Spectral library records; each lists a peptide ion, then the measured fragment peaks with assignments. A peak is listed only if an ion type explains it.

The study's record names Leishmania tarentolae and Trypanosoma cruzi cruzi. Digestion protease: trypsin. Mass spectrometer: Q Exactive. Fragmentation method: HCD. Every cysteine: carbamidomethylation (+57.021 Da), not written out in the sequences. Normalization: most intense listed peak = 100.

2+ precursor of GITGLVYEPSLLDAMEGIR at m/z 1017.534
143.118[9] (a2) | 159.076[3] (internal TG) | 171.113[12] (b2) | 175.119[8] (y1) | 213.160[2] (internal LV) |
254.151[3] (b3-H2O) | 270.181[5] (internal GLV) | 272.160[21] (b3) | 293.112[3] (internal YE) | 301.187[3] (a4) |
311.170[13] (b4-H2O) | 329.182[25] (b4) | 345.222[9] (y3) | 371.229[8] (internal TGLV) | 414.270[26] (a5) |
424.254[2] (b5-H2O) | 442.264[22] (b5) | 474.267[3] (y4) | 513.339[8] (a6) | 523.320[6] (b6-H2O) |
541.333[12] (b6) | 605.311[3] (y5) | 676.340[19] (y6) | 704.399[6] (b7) | 791.372[5] (y7) |
833.449[3] (b8) | 904.446[6] (y8) | 1104.575[4] (y10) | 1183.626[3] (y11-H2O) | 1184.601[3] (y11-NH3) |
1201.625[100] (y11) | 1312.659[4] (y12-H2O) | 1330.661[22] (y12) | 1493.730[54] (y13) | 1592.801[25] (y14)
Probability: 99%

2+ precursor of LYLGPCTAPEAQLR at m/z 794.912
127.087[8] (internal GP-CO) | 133.043[9] (imm(C(cam))) | 136.076[39] (imm(Y)) | 155.081[7] (internal GP) | 175.119[11] (y1) |
230.095[9] (internal PC-CO) | 249.159[70] (a2) | 258.091[14] (internal PC) | 277.154[71] (b2) | 288.203[4] (y2) |
315.112[14] (internal GPC) | 334.176[9] (internal YLG) | 341.128[3] (internal PCT-H2O) | 359.136[6] (internal PCT) | 390.238[4] (b3) |
416.158[3] (internal GPCT) | 416.260[4] (y3) | 419.264[3] (a4) | 430.175[6] (internal PCTA) | 447.259[4] (b4) |
487.298[11] (y4) | 571.787[8] (y10++) | 616.342[3] (y5) | 696.367[3] (y6-NH3) | 713.394[100] (y6) |
784.431[38] (y7) | 867.474[2] (y8-H2O) | 885.480[39] (y8) | 1045.509[19] (y9) | 1142.562[41] (y10) |
1182.564[3] (y11-NH3) | 1199.583[67] (y11) | 1312.664[15] (y12)
Probability: 99%

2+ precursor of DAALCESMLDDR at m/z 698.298
133.043[11] (imm(C(cam))) | 143.081[1] (internal AA) | 157.134[11] (internal AL-CO) | 158.093[1] (y1-NH3) | 159.076[28] (a2) |
175.119[25] (y1) | 185.129[4] (internal AL) | 187.071[85] (b2) | 230.112[2] (a3) | 246.127[2] (internal LC-CO) |
256.164[1] (internal AAL) | 258.108[100] (b3) | 262.085[4] (internal CE-CO) | 273.118[1] (y2-NH3) | 274.122[6] (internal LC) |
290.080[7] (internal CE) | 290.146[32] (y2) | 343.196[3] (a4) | 345.159[2] (internal ALC) | 359.103[2] (internal CES-H2O) |
371.193[9] (b4) | 377.112[4] (internal CES) | 388.146[2] (y3-NH3) | 403.163[2] (internal LCE) | 405.173[11] (y3) |
518.257[8] (y4) | 531.227[1] (b5) | 649.299[9] (y5) | 736.329[31] (y6) | 847.354[4] (y7-H2O) |
865.372[30] (y7) | 1007.386[2] (y8-H2O) | 1008.372[3] (y8-NH3) | 1025.402[62] (y8) | 1138.488[19] (y9) |
1209.533[6] (y10)
Probability: 99%

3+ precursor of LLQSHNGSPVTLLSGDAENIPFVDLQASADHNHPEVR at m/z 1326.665
274.188[35] (y2) | 355.236[12] (b3) | 459.223[20] (b9-NH3++) | 500.284[100] (y4) | 551.333[16] (a5) |
579.326[18] (b5) | 637.344[34] (y5) | 693.369[34] (b6) | 737.369[16] (y13++) | 751.388[25] (y6) |
819.411[18] (b8-H2O) | 820.400[17] (b8-NH3) | 837.424[59] (b8) | 888.448[68] (y7) | 966.470[31] (y17++) |
1003.469[17] (y8) | 1033.543[23] (b10) | 1134.595[11] (b11) | 1161.533[20] (y10) | 1232.567[23] (y11) |
1247.672[20] (b12) | 1360.755[25] (b13) | 1473.721[16] (y13) | 1588.753[25] (y14) | 1931.941[84] (y17) |
2047.038[39] (b20)
Probability: 99%

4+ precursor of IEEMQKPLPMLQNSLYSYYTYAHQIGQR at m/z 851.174
242.149[13] (internal LQ) | 243.109[14] (internal QN) | 243.133[100] (b2) | 251.103[12] (internal YS) | 257.161[9] (internal QK) |
259.091[15] (internal EE) | 260.107[16] (internal MQ) | 297.157[8] (internal NSL-H2O) | 315.167[19] (internal NSL) | 339.239[12] (internal KPL) |
342.184[17] (internal LPM) | 360.199[45] (y3) | 369.704[8] (y6++) | 371.138[10] (internal EMQ-H2O) | 372.176[55] (b3) |
389.149[12] (internal EMQ) | 396.155[8] (internal YSY-H2O) | 414.166[8] (internal YSY) | 470.243[14] (internal PMLQ) | 473.282[34] (y4) |
503.220[9] (b4) | 601.344[42] (y5) | 631.274[21] (b5) | 700.344[13] (y11++) | 738.400[69] (y6) |
743.857[16] (y12++) | 759.370[11] (b6) | 809.438[56] (y7) | 825.387[23] (y13++) | 838.404[8] (b7-H2O) |
856.422[10] (b7) | 881.931[9] (y14++) | 882.437[12] (y14++ isotope) | 925.452[11] (y15++) | 955.474[11] (y8-NH3) |
969.505[35] (b8) | 972.502[50] (y8) | 982.467[15] (y16++) | 1037.988[14] (y17-NH3++) | 1046.503[7] (y17++) |
1073.549[63] (y9) | 1197.602[37] (b10) | 1236.610[55] (y10) | 1310.689[20] (b11) | 1399.678[28] (y11) |
1486.712[46] (y12) | 1649.776[25] (y13)
Probability: 99%